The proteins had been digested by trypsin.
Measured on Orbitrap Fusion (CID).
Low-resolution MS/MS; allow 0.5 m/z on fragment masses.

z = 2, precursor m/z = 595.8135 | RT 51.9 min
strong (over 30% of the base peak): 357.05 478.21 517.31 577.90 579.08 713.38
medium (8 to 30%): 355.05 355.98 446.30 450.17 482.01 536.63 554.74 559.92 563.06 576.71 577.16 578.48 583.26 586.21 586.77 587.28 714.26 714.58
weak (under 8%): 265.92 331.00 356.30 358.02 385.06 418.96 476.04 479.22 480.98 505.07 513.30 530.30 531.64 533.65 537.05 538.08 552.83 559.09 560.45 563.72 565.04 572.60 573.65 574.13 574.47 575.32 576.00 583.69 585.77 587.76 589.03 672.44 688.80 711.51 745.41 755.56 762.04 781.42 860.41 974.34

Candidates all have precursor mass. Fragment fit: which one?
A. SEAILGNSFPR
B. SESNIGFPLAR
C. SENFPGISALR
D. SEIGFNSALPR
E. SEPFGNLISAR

The answer is C. Matched ions (b and y): 2 for A, 3 for B, 10 for C, 2 for D and 4 for E.

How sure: high
Assignments: 331.00 (b3); 357.05 (y7++); 446.30 (y4); 450.17 (a4); 478.21 (b4); 479.22 (b4 M+1); 575.32 (b5); 586.77 (precursor-H2O++); 713.38 (y7); 714.26 (y7 M+1); 745.41 (b7); 860.41 (y8)